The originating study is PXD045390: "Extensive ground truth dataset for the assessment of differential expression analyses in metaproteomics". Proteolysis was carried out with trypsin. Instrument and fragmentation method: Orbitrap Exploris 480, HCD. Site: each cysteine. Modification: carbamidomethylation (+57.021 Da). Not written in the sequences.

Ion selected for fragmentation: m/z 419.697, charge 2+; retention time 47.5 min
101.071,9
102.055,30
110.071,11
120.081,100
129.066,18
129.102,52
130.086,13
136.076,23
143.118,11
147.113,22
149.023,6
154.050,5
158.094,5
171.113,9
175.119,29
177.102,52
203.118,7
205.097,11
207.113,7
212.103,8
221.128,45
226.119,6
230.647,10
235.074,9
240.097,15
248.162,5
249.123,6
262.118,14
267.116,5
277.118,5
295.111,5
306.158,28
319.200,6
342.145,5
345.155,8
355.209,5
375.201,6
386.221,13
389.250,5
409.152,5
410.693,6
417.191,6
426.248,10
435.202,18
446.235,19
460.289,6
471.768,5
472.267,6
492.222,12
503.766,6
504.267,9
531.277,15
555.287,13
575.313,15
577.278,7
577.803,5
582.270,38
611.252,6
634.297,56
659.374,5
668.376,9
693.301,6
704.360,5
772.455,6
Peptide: GFGMAAER
Confidence: confident, 98%
Chemical formula: C35H55N11O11S
Backbone bonds with an ion: 5 of 7
Precursor neutral mass: 837.379 Da
Explained peaks: 175.12 [y1] | 375.20 [y3] | 446.24 [y4] | 577.28 [y5] | 634.30 [y6] | 205.10 [b2] | 262.12 [b3] | 158.09 [y1-NH3] | 177.10 [a2] | 410.69 [parent-H2O++] | 102.06 [imm. E] | 120.08 [imm. F]
Likely interfering peptide: TFSM[Oxidation]IKPDATK [z=3] - 147.11 [y1] | 248.16 [y2] | 249.12 [b2] | 319.20 [y3] | 531.28 [y5] | 659.37 [y6] | 772.46 [y7]